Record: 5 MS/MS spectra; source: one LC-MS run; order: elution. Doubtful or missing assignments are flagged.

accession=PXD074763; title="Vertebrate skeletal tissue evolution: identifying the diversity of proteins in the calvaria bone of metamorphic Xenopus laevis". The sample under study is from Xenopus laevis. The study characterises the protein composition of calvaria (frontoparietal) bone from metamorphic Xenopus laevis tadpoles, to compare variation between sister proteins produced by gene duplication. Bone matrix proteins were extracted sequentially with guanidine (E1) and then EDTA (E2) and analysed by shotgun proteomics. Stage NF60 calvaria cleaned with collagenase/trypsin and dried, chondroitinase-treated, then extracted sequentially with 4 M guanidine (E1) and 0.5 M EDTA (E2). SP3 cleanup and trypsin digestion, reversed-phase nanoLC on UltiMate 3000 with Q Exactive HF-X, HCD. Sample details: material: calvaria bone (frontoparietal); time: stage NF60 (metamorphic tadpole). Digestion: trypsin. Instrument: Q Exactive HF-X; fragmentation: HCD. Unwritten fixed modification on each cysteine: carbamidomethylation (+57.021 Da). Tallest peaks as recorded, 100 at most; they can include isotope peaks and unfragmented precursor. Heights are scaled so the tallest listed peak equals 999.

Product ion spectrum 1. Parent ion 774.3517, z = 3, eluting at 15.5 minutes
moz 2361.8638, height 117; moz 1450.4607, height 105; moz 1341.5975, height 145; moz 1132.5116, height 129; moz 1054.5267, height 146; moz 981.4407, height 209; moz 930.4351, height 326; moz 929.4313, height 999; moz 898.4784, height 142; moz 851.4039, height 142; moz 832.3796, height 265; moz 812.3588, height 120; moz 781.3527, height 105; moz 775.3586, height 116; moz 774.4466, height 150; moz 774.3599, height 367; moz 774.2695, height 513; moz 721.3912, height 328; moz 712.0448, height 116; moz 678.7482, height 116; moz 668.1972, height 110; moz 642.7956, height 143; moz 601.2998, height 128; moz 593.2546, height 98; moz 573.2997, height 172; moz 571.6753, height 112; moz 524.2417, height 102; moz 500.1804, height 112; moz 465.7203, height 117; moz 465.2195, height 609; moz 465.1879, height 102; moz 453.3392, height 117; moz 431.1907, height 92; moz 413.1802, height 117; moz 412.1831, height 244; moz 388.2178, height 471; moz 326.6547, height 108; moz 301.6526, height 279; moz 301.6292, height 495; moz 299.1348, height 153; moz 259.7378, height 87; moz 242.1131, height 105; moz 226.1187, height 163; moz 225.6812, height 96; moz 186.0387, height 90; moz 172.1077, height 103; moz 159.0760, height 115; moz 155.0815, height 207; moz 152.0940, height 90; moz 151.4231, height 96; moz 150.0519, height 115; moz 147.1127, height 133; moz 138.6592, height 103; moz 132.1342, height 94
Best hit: GEPGAP(ox)GQAGAAGPSGNPGSDGQP(ox)GAK, 35%
Assignments: 147.1127: y_1, 155.0815: internal-PG, 159.0760: a_2, 226.1187: internal-PGA, 242.1131: internal-QP(ox), 299.1348: internal-P(ox)GQ, 388.2178: y_4, 412.1831: b_5, 465.2195: y_10^2+, 465.7203: y_10^2+ isotope, 573.2997: y_6, 642.7956: y_14^2+, 781.3527: b_9, 832.3796: y_9, 929.4313: y_10, 930.4351: y_10 isotope, 1132.5116: y_26^2+, 1341.5975: y_15

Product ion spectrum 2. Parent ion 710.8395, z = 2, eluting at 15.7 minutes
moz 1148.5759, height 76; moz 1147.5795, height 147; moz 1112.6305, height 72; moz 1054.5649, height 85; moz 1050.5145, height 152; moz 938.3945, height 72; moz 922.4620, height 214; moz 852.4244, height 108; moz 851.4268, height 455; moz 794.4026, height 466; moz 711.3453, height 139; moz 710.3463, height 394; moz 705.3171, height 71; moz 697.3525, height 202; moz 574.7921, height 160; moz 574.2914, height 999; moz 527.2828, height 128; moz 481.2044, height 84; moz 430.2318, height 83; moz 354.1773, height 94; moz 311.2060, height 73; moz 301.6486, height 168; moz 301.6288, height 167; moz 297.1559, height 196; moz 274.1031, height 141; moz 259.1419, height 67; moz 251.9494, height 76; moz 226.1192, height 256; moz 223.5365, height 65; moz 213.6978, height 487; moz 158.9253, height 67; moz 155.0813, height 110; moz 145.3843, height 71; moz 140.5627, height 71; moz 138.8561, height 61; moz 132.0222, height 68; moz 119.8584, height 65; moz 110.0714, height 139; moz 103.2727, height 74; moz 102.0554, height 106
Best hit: SGEPGAAGPP(ox)GPPGEK, 70%
Assignments: 102.0554: imm(E), 155.0813: internal-PG, 226.1192: internal-PGA, 274.1031: b_3, 297.1559: internal-PGAA, 354.1773: internal-PGAAG, 430.2318: y_4, 481.2044: b_6-H2O, 527.2828: y_5, 574.2914: y_13^2+, 574.7921: y_13^2+ isotope, 697.3525: y_7, 794.4026: y_8, 851.4268: y_9, 852.4244: y_9 isotope, 922.4620: y_10, 1050.5145: y_12, 1147.5795: y_13, 1148.5759: y_13 isotope

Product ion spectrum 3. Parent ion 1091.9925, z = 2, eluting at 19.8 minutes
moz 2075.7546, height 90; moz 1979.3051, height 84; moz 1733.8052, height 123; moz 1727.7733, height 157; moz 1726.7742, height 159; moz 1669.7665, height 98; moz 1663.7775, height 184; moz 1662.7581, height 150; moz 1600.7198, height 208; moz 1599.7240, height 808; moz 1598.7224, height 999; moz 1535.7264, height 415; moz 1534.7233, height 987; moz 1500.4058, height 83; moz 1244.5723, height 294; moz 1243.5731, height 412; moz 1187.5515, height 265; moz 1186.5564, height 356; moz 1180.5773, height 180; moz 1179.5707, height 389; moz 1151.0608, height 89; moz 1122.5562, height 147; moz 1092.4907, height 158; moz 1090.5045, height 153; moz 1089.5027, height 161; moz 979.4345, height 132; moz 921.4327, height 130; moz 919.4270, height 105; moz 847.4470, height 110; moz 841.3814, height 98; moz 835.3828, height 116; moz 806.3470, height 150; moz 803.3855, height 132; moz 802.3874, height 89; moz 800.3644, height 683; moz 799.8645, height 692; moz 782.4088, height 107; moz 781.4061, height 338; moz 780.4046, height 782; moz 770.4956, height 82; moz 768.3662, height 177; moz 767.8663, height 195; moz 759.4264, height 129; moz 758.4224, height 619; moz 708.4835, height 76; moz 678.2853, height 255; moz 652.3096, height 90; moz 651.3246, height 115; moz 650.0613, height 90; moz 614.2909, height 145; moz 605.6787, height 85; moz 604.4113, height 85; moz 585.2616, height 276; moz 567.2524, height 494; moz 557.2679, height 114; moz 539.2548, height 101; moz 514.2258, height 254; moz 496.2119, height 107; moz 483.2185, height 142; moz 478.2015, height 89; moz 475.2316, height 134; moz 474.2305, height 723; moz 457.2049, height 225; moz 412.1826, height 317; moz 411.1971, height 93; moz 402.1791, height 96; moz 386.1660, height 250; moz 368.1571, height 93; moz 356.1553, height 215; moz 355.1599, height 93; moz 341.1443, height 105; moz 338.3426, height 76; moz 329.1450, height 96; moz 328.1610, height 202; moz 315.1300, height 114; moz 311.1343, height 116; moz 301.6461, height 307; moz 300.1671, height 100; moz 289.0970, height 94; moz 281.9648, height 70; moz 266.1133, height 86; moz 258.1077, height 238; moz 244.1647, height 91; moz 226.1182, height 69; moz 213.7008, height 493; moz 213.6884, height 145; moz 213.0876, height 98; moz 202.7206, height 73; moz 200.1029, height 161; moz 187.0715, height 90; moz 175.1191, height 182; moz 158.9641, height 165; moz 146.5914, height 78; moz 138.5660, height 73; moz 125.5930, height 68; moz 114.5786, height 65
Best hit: GEAGAAGAP(ox)GGQGPP(ox)GLQGM(ox)P(ox)GER, 70%
Assignments: 175.1191: y_1, 187.0715: b_2, 200.1029: internal-AGA, 258.1077: b_3, 315.1300: b_4, 329.1450: internal-EAGA, 356.1553: internal-P(ox)GGQ, 368.1571: b_5-H2O, 386.1660: b_5, 457.2049: b_6, 474.2305: y_4, 475.2316: y_4 isotope, 496.2119: b_7-H2O, 514.2258: b_7, 557.2679: a_8, 567.2524: b_8-H2O, 585.2616: b_8, 614.2909: y_6-CH4SO, 678.2853: y_6, 767.8663: y_16-CH4SO^2+, 768.3662: y_16-CH4SO^2+ isotope, 799.8645: y_16^2+, 800.3644: y_16^2+ isotope, 803.3855: y_17-CH4SO^2+, 806.3470: y_7, 835.3828: y_17^2+, 919.4270: y_8, 1089.5027: y_10, 1090.5045: y_10 isotope, 1122.5562: y_11-CH4SO, 1179.5707: y_12-CH4SO, 1180.5773: y_12-CH4SO isotope, 1186.5564: y_11, 1187.5515: y_11 isotope, 1243.5731: y_12, 1244.5723: y_12 isotope, 1534.7233: y_16-CH4SO, 1535.7264: y_16-CH4SO isotope, 1598.7224: y_16, 1599.7240: y_16 isotope, 1600.7198: y_16 2nd isotope, 1669.7665: y_17, 1726.7742: y_18, 1727.7733: y_18 isotope

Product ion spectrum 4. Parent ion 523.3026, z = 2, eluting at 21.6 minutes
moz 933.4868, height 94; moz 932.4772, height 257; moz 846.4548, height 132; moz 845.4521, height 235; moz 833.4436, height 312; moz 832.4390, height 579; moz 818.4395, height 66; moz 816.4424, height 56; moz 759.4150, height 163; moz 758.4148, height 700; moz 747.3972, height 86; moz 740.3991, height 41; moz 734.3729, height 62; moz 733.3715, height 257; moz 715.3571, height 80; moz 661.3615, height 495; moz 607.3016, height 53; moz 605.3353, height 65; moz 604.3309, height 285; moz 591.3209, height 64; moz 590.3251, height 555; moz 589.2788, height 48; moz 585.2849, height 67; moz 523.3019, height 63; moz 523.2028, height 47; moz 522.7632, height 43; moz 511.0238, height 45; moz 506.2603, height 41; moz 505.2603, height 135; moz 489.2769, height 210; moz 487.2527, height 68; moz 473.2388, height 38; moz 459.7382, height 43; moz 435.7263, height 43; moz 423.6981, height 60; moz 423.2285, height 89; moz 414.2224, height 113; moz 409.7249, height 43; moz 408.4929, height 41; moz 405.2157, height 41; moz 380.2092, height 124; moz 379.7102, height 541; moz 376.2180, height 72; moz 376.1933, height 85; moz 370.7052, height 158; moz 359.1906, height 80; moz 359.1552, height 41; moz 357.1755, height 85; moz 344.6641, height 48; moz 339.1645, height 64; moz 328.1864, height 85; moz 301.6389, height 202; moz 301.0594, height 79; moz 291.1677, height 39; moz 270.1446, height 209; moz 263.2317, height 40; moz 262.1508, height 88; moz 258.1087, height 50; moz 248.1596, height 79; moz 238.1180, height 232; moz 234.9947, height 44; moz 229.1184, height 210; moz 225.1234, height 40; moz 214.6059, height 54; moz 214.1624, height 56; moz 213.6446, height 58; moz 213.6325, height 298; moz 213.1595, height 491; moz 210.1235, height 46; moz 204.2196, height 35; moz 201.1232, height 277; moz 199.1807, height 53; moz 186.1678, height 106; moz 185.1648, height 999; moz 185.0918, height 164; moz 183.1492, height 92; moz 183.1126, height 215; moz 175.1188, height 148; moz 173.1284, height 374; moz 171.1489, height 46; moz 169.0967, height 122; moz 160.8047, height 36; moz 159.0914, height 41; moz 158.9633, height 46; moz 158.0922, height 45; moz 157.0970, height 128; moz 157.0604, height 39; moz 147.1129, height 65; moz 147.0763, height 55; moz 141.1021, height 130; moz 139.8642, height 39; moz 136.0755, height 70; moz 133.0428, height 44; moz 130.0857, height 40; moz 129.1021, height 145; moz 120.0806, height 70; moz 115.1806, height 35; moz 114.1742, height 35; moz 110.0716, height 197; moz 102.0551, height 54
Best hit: LVVEVEQTK at M+1, 99%
Assignments: 102.0551: imm(E), 129.1021: y_1-H2O, 130.0857: y_1-NH3, 147.1129: y_1, 185.1648: a_2, 186.1678: a_2 isotope, 213.1595: b_2, 214.1624: b_2 isotope, 248.1596: y_2, 328.1864: internal-VVE, 339.1645: internal-VEQ-H2O, 357.1755: internal-VEQ, 359.1552: internal-EQT, 359.1906: y_3-NH3, 376.2180: y_3, 487.2527: y_4-H2O, 505.2603: y_4, 506.2603: y_4 isotope, 604.3309: y_5, 605.3353: y_5 isotope, 715.3571: y_6-H2O, 733.3715: y_6, 734.3729: y_6 isotope, 832.4390: y_7, 833.4436: y_7 isotope

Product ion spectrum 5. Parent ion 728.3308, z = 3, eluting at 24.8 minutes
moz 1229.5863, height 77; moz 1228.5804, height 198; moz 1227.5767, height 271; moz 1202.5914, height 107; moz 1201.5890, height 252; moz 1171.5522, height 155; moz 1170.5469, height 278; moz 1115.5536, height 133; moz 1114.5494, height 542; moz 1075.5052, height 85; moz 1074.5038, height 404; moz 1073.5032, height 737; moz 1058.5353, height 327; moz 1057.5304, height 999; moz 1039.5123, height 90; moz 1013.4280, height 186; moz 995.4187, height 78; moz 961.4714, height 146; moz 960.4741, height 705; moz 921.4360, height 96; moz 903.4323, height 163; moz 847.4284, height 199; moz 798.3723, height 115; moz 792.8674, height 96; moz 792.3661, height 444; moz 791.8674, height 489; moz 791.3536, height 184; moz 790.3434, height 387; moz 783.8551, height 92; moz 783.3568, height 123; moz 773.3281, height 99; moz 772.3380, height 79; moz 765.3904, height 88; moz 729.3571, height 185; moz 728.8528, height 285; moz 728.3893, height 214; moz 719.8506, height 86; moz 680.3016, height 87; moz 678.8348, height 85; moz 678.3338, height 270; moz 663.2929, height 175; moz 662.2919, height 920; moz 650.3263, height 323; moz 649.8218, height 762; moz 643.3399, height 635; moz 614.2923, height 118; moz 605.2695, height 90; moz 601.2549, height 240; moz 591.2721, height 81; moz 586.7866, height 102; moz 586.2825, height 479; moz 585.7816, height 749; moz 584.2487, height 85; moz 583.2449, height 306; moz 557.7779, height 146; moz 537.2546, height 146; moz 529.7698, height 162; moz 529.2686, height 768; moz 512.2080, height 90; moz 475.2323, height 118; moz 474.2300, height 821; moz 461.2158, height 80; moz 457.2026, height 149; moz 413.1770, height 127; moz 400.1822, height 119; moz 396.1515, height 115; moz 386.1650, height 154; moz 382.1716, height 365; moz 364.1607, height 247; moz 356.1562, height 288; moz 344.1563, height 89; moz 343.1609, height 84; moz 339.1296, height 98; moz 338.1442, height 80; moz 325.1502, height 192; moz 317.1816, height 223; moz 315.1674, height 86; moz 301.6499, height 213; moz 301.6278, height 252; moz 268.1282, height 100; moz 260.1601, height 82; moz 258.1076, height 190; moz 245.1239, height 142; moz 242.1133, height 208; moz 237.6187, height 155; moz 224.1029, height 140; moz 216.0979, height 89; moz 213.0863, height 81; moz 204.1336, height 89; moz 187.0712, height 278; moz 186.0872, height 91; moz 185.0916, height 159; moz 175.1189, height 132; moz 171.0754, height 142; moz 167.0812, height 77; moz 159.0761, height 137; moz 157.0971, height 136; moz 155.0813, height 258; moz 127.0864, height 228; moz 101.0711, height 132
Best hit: GEAGASGAP(ox)GGQGPP(ox)GLQGMP(ox)GER, 75%
Assignments: 101.0711: imm(Q), 127.0864: internal-GP-CO, 155.0813: internal-GP, 157.0971: internal-AP(ox)-CO, 159.0761: a_2, 171.0754: internal-P(ox)G, 175.1189: y_1, 185.0916: internal-AP(ox), 186.0872: internal-GQ, 187.0712: b_2, 216.0979: internal-GAS, 237.6187: y_4^2+, 242.1133: internal-GAP(ox), 258.1076: b_3, 268.1282: internal-GPP(ox), 325.1502: internal-GPP(ox)G, 344.1563: y_3-NH3, 356.1562: internal-P(ox)GGQ, 386.1650: b_5, 413.1770: internal-P(ox)GGQG, 457.2026: y_4-NH3, 474.2300: y_4, 475.2323: y_4 isotope, 512.2080: b_7-H2O, 537.2546: y_10^2+, 583.2449: b_8-H2O, 584.2487: b_8-H2O isotope, 585.7816: y_11^2+, 586.2825: y_11^2+ isotope, 586.7866: y_11^2+ 2nd isotope, 601.2549: b_8, 605.2695: y_5, 614.2923: y_12^2+, 662.2919: y_6, 663.2929: y_6 isotope, 772.3380: y_7-H2O, 773.3281: y_7-NH3, 783.3568: y_16-NH3^2+, 783.8551: y_16-NH3^2+ isotope, 790.3434: y_7, 791.3536: y_7 isotope, 791.8674: y_16^2+, 792.3661: y_16^2+ isotope, 792.8674: y_16^2+ 2nd isotope, 903.4323: y_8, 995.4187: b_13-H2O, 1013.4280: b_13, 1073.5032: y_10, 1074.5038: y_10 isotope, 1075.5052: y_10 2nd isotope, 1170.5469: y_11, 1171.5522: y_11 isotope, 1227.5767: y_12, 1228.5804: y_12 isotope, 1229.5863: y_12 2nd isotope